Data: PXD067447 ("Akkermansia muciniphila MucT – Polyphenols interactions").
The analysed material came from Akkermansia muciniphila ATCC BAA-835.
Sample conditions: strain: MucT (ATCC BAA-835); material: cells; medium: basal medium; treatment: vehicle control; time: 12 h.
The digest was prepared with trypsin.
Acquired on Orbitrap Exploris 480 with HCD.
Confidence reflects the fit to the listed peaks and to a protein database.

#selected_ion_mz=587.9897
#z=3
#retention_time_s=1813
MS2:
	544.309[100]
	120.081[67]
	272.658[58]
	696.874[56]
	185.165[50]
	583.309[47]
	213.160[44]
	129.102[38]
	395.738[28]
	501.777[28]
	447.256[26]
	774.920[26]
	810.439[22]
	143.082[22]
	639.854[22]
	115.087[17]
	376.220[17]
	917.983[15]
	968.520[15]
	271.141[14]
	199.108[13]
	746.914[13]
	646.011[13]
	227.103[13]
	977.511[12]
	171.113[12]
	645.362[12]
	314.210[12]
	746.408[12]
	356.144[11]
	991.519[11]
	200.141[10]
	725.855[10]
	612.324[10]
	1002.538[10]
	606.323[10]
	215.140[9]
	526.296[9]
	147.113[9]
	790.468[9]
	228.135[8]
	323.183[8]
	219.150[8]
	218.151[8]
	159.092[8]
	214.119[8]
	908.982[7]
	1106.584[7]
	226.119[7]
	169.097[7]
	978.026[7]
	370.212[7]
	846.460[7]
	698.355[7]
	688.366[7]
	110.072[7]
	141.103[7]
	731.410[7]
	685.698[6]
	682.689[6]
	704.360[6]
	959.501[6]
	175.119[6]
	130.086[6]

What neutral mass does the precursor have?
Mass (neutral) 1760.947 Da, computed as (m/z − 1.00728) × 3.

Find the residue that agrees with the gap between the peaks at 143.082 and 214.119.
The gap is 71.037, which matches alanine (A), residue mass 71.037.

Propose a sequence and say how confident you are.
AAAGVNIYPDGAAFRLR
Match probability: 90%
Alternatives: none

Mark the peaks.
mz,ion
115.09,a2
120.08,F immonium
143.08,b2
175.12,y1
214.12,b3
228.14,internal AGV
271.14,b4
370.21,b5
395.74,y7 2+
501.78,y9 2+
583.31,y10 2+
639.85,y11 2+
688.37,y12-NH3 2+
696.87,y12 2+
746.41,y13 2+
746.91,y13 2+ isotope
774.92,y14 2+
790.47,y7
810.44,y15 2+
Looks chimeric with: VLTPEEAASLIKHGHHIGLSGFTPAGTAK (5+), giving y1 147.11, b2 213.16, y2 218.15, b3 314.21, y4 376.22, y5 447.26, y6 544.31, y7 645.36, y12 1106.58